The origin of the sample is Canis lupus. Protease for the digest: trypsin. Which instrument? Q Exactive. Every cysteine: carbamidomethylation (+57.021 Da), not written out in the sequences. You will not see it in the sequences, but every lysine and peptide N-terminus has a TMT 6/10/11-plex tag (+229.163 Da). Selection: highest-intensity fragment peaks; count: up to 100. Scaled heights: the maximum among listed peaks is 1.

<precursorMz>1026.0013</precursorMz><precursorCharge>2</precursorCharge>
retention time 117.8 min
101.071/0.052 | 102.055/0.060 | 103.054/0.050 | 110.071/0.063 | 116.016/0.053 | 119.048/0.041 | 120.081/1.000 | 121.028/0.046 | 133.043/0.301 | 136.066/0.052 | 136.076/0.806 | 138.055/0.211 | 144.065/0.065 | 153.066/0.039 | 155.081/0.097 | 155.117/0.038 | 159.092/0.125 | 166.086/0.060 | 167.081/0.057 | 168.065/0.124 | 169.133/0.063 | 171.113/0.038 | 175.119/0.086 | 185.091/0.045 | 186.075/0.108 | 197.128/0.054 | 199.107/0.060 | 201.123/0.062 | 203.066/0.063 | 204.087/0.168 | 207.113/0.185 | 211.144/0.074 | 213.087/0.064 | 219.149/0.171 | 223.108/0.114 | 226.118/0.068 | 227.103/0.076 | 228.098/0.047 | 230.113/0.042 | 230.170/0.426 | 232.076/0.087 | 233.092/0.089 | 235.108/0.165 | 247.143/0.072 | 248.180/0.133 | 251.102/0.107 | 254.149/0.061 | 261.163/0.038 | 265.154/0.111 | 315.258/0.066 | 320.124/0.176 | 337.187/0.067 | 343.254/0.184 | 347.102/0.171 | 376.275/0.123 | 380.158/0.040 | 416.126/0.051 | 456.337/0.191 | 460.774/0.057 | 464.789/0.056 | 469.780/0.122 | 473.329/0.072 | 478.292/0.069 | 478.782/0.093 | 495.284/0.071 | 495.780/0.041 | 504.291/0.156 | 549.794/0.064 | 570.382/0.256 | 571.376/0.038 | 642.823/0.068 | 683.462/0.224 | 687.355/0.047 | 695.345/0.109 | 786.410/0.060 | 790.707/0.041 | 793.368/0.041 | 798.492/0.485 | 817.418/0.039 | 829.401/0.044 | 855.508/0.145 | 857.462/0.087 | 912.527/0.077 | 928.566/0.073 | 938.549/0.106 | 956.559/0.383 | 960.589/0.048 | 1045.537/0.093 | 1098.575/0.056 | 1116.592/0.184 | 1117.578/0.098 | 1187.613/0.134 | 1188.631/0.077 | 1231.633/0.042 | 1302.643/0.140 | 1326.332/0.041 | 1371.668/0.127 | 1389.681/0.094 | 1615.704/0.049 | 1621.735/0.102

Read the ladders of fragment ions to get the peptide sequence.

The neutral mass of the precursor (m/z 1026.0013, 2+) is 2049.988 Da.

The b ladder begins at 1.007 (a proton) and is read from the N-terminus:
b1 343.254: +342.247 = L/I with the terminal +229.16
b2 456.337: +113.083 = L/I
b3 570.382: +114.045 = N
b4 683.462: +113.080 = L/I
b5 798.492: +115.030 = D
b6 855.508: +57.016 = G
b7 956.559: +101.051 = T
b8 1116.592: +160.033 = C(+57.02)
b9 1187.613: +71.021 = A
b10 1302.643: +115.030 = D
b11 1389.681: +87.038 = S
Last b ion to MH+ minus water: 643.30 = a gap, left open

From these steps alone: LLNLDGTCADS[643.30]. Each L may be isoleucine.

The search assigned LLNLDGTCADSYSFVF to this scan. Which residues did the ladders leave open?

YSFVF accounts for the 643.30 gap (calc. 643.301).
The whole peptide comes to 2049.992 Da, against 2049.988 measured.

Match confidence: secure
Assignments: Imm-F at 120.081; Imm-C(cam) at 133.043; Imm-Y at 136.076; y(1) at 166.086; int. DS at 203.066; int. SF-CO at 207.113; int. SY-CO at 223.108; whole tag at 230.170; int. CA at 232.076; int. SY-H2O at 233.092; int. SF at 235.108; y(2)-H2O at 247.143; int. SY at 251.102; y(2) at 265.154; a(1) at 315.258; b(1) at 343.254; int. CAD at 347.102; b(2) at 456.337; b(3) at 570.382; b(4) at 683.462; b(5) at 798.492; b(6) at 855.508; a(7) at 928.566; b(7)-H2O at 938.549; b(7) at 956.559; b(8)-H2O at 1098.575; b(8) at 1116.592; b(9) at 1187.613; b(10) at 1302.643; b(11)-H2O at 1371.668; b(11) at 1389.681